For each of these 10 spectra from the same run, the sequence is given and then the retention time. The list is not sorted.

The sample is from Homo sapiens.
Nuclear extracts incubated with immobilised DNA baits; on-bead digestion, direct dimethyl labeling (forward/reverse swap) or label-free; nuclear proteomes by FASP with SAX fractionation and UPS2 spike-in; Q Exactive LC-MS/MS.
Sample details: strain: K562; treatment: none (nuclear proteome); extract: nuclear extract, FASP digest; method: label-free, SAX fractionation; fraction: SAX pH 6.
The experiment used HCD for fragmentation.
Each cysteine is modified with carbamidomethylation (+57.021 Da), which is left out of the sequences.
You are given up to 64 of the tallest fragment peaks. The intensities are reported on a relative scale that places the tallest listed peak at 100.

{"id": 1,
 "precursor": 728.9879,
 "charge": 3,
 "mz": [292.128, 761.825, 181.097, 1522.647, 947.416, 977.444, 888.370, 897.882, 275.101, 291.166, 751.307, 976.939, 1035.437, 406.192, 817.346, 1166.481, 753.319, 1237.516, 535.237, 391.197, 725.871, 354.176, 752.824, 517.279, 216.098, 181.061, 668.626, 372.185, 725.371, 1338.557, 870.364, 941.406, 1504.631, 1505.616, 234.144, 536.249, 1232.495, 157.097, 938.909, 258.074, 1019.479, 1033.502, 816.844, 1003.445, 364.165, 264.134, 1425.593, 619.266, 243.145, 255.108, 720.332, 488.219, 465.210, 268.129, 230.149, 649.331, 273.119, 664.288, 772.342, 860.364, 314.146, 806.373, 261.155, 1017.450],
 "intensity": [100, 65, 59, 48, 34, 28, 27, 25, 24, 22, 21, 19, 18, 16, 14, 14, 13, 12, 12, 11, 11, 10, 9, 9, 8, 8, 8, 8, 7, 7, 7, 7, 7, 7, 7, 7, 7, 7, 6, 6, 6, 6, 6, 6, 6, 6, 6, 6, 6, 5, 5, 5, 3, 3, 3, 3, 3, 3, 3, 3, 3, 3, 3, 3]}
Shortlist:
  YQVGSQPSTAMFHSEEN(deam)GSK - 0.99
Annotated peaks: b2 (292.128) | y14²⁺ (761.825) | y14 (1522.647) | y18²⁺ (947.416) | y8 (888.370) | y17²⁺ (897.882) | b2-NH3 (275.101) | y3 (291.166) | y7 (751.307) | y9 (1035.437) | y4 (406.192) | b15-NH3²⁺ (817.346) | y10 (1166.481) | y14-NH3²⁺ (753.319) | y11 (1237.516) | y5 (535.237) | b3 (391.197) | b14-NH3²⁺ (752.824) | int(SQ) (216.098) | int(QVGS) (372.185) | y12 (1338.557) | y8-H2O (870.364) | y14-NH3 (1505.616) | y2 (234.144) | int(VG) (157.097) | b10 (1019.479) | a2 (264.134) | y13 (1425.593) | y11²⁺ (619.266) | int(GSQ-H2O) (255.108) | int(PSTAM) (488.219) | int(GSQ) (273.119) | y16-H2O²⁺ (860.364)
Eluted at 66.6 min

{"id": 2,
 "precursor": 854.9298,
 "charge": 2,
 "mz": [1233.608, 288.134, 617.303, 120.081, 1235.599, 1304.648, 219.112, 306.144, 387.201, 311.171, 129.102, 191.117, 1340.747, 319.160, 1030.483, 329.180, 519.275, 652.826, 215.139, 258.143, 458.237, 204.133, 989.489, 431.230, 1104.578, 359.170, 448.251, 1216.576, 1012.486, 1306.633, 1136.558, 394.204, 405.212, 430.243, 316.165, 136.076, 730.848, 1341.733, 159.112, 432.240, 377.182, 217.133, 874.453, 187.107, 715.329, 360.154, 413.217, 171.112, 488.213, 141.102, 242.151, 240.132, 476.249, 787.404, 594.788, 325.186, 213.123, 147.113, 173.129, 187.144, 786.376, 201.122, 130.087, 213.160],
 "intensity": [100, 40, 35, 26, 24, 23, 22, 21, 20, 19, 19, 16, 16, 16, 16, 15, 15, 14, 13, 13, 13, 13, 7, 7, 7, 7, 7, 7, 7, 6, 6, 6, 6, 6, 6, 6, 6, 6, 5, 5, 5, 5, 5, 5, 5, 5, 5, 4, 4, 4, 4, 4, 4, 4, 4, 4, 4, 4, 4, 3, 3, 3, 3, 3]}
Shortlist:
  AFSVAPFDQNLSIDGK - 0.99
Annotated peaks: y11 (1233.608) | b3-H2O (288.134) | y11²⁺ (617.303) | imm. F (120.081) | y12 (1304.648) | b2 (219.112) | b3 (306.144) | b4-H2O (387.201) | y1-H2O (129.102) | a2 (191.117) | y3 (319.160) | y5 (519.275) | y12²⁺ (652.826) | int(SVA) (258.143) | b5-H2O (458.237) | y2 (204.133) | y9 (989.489) | a5 (448.251) | y11-NH3 (1216.576) | y10 (1136.558) | b4 (405.212) | int(APF) (316.165) | y4 (432.240) | y8 (874.453) | y2-NH3 (187.107) | int(PFD) (360.154) | int(VA) (171.112) | int(PFDQ) (488.213) | int(SVA-H2O) (240.132) | b5 (476.249) | y1 (147.113) | int(LS-CO) (173.129) | int(LS) (201.122) | y1-NH3 (130.087)
Eluted at 162.5 min

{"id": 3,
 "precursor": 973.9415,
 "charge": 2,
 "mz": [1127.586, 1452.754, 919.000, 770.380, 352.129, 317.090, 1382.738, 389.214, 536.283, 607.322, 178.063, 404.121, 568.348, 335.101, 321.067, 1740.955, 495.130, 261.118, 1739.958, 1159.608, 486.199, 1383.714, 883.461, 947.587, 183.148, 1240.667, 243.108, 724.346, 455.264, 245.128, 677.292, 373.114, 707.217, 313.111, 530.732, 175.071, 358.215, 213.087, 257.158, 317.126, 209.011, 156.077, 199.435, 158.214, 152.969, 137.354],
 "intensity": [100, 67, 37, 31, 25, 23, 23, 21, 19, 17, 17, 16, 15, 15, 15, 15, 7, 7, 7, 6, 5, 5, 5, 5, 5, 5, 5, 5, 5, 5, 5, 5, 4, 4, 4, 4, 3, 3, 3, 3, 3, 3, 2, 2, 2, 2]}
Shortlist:
  SSCCPDLPFIYAFGGQK - 0.99
Annotated peaks: y10 (1127.586) | y13 (1452.754) | y7 (770.380) | b3-H2O (317.090) | y4 (389.214) | y5 (536.283) | y6 (607.322) | b3 (335.101) | int(CC) (321.067) | b4 (495.130) | int(CPDL) (486.199) | y8 (883.461) | y11 (1240.667) | int(GGQ) (243.108) | int(PF) (245.128) | int(CPD) (373.114) | b6 (707.217) | b2 (175.071) | int(LPF) (358.215) | int(PD) (213.087) | y2-H2O (257.158)
Eluted at 203.3 min

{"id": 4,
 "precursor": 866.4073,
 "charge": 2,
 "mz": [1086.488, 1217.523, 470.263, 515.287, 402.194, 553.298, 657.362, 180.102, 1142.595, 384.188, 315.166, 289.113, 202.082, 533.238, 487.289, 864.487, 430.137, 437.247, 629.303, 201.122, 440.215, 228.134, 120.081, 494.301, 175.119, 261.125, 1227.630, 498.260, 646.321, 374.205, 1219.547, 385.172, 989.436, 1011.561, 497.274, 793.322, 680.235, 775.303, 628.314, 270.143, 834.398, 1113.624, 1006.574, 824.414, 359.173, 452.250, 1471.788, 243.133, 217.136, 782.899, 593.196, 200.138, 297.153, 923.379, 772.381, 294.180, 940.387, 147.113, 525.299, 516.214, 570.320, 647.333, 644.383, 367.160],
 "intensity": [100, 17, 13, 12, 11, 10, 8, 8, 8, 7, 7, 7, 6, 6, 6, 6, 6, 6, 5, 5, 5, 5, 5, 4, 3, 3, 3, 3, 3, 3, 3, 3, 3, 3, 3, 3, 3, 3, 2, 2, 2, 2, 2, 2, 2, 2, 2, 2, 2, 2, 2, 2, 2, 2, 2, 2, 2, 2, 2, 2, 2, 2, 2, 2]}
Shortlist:
  LSSNLMPGCDYSLFK - 0.99
Annotated peaks: y9 (1086.488) | y10 (1217.523) | b5 (515.287) | b4 (402.194) | y5 (657.362) | b4-H2O (384.188) | int(SNL) (315.166) | int(SSN) (289.113) | int(SN) (202.082) | a5 (487.289) | int(PGCD) (430.137) | b6-NH3 (629.303) | b2 (201.122) | int(NL) (228.134) | imm. F (120.081) | y4 (494.301) | b5-NH3 (498.260) | b6 (646.321) | a4 (374.205) | b4-NH3 (385.172) | y8 (989.436) | b5-H2O (497.274) | int(PGCDYS) (680.235) | b6-H2O (628.314) | b3-H2O (270.143) | int(NLM) (359.173) | int(PGCDY) (593.196) | int(NL-CO) (200.138) | int(SNL-H2O) (297.153) | y6 (772.381) | y2 (294.180) | y1 (147.113)
Eluted at 160.4 min

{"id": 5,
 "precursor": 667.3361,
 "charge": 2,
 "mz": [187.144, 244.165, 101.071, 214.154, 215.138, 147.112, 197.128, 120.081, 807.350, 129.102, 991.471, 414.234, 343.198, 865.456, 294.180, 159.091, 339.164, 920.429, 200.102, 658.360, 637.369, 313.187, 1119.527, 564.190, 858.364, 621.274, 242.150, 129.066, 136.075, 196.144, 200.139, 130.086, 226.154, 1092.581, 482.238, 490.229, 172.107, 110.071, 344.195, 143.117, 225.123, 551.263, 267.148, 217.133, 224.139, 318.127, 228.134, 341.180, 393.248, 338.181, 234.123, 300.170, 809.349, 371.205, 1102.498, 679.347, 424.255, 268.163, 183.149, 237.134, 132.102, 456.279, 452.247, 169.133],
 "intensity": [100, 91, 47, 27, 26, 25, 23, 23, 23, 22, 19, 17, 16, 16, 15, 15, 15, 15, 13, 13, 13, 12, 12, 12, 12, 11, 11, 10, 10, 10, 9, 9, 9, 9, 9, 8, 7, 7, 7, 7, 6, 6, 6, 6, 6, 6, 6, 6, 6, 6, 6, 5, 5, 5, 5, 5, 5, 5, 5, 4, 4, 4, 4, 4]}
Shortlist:
  TLQAIWMMDPK - 0.99
Annotated peaks: a2 (187.144) | y2 (244.165) | imm. Q (101.071) | int(LQ-CO) (214.154) | b2 (215.138) | y1 (147.112) | b2-H2O (197.128) | y6 (807.350) | y1-H2O (129.102) | y8 (991.471) | b4 (414.234) | b3 (343.198) | imm. W (159.091) | y7 (920.429) | int(QA) (200.102) | int(LQA) (313.187) | y9 (1119.527) | int(WMMD) (564.190) | y5 (621.274) | int(LQ) (242.150) | y1-NH3 (130.086) | y2-H2O (226.154) | y4 (490.229) | int(QA-CO) (172.107) | y9-H2O²⁺ (551.263) | int(WM) (318.127) | y3-H2O (341.180) | int(IW) (300.170) | int(AIW) (371.205) | y9-NH3 (1102.498)
Eluted at 156.8 min

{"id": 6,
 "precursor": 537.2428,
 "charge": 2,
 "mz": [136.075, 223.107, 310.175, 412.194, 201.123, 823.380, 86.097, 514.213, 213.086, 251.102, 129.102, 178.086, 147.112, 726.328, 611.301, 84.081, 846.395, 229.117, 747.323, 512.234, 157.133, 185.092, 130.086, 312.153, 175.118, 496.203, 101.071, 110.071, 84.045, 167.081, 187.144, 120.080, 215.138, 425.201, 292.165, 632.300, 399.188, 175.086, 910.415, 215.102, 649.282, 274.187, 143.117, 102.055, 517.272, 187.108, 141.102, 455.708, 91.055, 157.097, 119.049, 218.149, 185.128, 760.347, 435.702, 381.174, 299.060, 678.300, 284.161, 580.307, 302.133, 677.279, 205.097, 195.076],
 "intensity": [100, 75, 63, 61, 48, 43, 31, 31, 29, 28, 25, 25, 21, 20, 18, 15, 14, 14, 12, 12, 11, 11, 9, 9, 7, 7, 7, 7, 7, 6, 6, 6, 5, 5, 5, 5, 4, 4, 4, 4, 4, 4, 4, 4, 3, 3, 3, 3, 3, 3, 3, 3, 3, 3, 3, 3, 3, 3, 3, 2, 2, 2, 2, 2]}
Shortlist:
  YSPDVSDYK - 0.99
Annotated peaks: imm. Y (136.075) | a2 (223.107) | y2 (310.175) | y7²⁺ (412.194) | y7 (823.380) | int(PDVSD) (514.213) | int(PD) (213.086) | b2 (251.102) | y1-H2O (129.102) | y1 (147.112) | y6 (726.328) | y5 (611.301) | imm. K-NH3 (84.081) | y4 (512.234) | int(SP) (185.092) | y1-NH3 (130.086) | int(PDV) (312.153) | int(SP-H2O) (167.081) | y3 (425.201) | y2-H2O (292.165) | int(SPDV) (399.188) | y8 (910.415) | int(DV) (215.102) | b6 (649.282) | int(VS) (187.108) | y8²⁺ (455.708) | int(SP-CO) (157.097) | int(DVS) (302.133) | int(PDVSDY) (677.279)
Eluted at 33.9 min

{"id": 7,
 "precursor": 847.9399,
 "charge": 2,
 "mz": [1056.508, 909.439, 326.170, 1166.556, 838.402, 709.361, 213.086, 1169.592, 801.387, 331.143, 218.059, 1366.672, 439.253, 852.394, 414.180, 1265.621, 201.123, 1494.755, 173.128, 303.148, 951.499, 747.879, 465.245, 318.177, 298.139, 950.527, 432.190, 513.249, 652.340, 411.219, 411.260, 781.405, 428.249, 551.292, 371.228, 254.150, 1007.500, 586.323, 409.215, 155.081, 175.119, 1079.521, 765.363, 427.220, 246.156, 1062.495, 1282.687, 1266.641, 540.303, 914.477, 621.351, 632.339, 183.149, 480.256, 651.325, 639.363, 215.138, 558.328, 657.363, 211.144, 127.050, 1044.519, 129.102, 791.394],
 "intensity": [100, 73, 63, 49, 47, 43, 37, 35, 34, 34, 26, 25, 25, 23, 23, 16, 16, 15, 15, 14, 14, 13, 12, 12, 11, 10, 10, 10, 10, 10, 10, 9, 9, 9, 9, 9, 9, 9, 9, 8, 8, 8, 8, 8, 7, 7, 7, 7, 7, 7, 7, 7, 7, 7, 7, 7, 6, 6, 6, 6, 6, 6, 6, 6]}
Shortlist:
  VTPDLLFAEGTAAYAR - 0.99
Annotated peaks: y10 (1056.508) | y9 (909.439) | int(PDL) (326.170) | y8 (838.402) | y7 (709.361) | y11 (1169.592) | int(PDLL) (439.253) | b2 (201.123) | y14 (1494.755) | a2 (173.128) | y14²⁺ (747.879) | y6 (652.340) | y5 (551.292) | int(PDLLF) (586.323) | y3 (409.215) | y1 (175.119) | int(TPDL) (427.220) | y2 (246.156) | y12 (1282.687) | y4 (480.256) | b6 (639.363) | int(PDLLFA) (657.363)
Eluted at 166.1 min

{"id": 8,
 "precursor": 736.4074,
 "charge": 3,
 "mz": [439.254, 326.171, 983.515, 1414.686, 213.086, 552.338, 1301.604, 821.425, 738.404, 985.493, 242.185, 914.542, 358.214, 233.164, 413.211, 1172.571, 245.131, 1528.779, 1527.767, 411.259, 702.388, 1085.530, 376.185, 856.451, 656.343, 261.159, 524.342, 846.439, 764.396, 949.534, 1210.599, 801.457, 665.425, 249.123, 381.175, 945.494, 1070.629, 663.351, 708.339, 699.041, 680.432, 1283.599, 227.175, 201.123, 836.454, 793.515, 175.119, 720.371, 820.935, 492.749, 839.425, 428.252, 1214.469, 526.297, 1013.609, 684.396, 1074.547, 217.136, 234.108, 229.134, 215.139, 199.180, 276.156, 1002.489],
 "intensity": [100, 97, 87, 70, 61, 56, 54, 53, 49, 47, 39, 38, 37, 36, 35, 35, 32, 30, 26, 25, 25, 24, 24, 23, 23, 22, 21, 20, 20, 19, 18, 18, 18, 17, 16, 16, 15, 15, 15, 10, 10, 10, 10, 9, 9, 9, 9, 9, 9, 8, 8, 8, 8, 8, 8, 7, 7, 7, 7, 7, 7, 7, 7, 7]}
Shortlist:
  IKPDILIIESTYGTHIHEK - 0.99
Annotated peaks: int(PDIL) (439.254) | int(PDI) (326.171) | y17²⁺ (983.515) | y12 (1414.686) | int(PDILI) (552.338) | y11 (1301.604) | y7 (821.425) | b2 (242.185) | y3 (413.211) | y10 (1172.571) | y13 iso1 (1528.779) | y13 (1527.767) | y9 (1085.530) | y6 (764.396) | int(PDILII) (665.425) | y5 (663.351) | b6 (680.432) | y11-H2O (1283.599) | b7 (793.515) | y14²⁺ (820.935) | y8²⁺ (492.749) | y4 (526.297) | y2 (276.156)
Eluted at 118.0 min

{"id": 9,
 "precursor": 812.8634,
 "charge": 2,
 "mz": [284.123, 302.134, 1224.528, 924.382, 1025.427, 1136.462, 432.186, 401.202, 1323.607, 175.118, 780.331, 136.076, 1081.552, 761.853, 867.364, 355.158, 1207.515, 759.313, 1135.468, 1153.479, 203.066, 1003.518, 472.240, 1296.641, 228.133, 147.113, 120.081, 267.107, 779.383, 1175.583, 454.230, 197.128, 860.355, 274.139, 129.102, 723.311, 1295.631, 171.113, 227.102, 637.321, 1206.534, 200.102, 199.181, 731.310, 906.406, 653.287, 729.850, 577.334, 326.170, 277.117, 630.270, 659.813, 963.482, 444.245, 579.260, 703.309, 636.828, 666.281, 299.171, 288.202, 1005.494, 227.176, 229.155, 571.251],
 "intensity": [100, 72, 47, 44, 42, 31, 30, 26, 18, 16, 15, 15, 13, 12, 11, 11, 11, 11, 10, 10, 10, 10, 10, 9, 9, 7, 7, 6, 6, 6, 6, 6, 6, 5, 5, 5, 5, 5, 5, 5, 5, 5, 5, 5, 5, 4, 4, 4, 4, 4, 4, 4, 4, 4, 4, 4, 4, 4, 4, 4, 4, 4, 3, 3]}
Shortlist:
  DSVVAQTGSGGSFHEF - 0.99
Annotated peaks: b3-H2O (284.123) | b3 (302.134) | y12 (1224.528) | y9 (924.382) | y10 (1025.427) | y11-NH3 (1136.462) | y3 (432.186) | b4 (401.202) | y13 (1323.607) | y7 (780.331) | y8 (867.364) | y12-NH3 (1207.515) | y11-H2O (1135.468) | y11 (1153.479) | b2 (203.066) | b5 (472.240) | imm. F (120.081) | int(HE) (267.107) | b5-H2O (454.230) | a3 (274.139) | y6 (723.311) | int(VA) (171.113) | y12-H2O (1206.534) | int(AQ) (200.102) | y13-H2O²⁺ (653.287) | y2-H2O (277.117) | a5 (444.245) | y4 (579.260) | y5 (666.281) | int(VAQ) (299.171)
Eluted at 92.3 min

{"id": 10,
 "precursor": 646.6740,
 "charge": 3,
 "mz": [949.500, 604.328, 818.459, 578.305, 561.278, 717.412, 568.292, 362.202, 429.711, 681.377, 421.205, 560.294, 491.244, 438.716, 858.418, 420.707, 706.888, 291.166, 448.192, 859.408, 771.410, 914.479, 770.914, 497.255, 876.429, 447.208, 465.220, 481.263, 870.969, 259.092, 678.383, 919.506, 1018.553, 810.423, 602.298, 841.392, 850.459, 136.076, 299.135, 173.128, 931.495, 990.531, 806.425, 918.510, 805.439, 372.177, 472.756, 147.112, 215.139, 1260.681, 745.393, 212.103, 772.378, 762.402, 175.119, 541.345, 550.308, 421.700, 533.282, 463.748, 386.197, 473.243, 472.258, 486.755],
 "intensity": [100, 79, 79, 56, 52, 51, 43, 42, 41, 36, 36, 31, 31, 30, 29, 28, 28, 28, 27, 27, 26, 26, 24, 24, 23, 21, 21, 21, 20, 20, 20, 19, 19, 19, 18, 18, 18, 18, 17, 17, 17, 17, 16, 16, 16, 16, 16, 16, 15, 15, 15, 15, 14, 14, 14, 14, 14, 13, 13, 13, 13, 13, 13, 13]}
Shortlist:
  QQAHIPNSIMTILEASGK - 0.99
Annotated peaks: y9 (949.500) | y6 (604.328) | y8 (818.459) | b5 (578.305) | b5-NH3 (561.278) | y7 (717.412) | y4 (362.202) | b8-H2O²⁺ (429.711) | b5-H2O (560.294) | y5 (491.244) | b8²⁺ (438.716) | b8-H2O (858.418) | y3 (291.166) | b4-NH3 (448.192) | b8-NH3 (859.408) | b8 (876.429) | b4-H2O (447.208) | b4 (465.220) | b11-H2O²⁺ (602.298) | int(PNS) (299.135) | y9-H2O (931.495) | y1 (147.112) | int(TI) (215.139) | int(PN) (212.103) | b7-NH3 (772.378) | a5 (550.308) | b7-H2O²⁺ (386.197)
Eluted at 173.4 min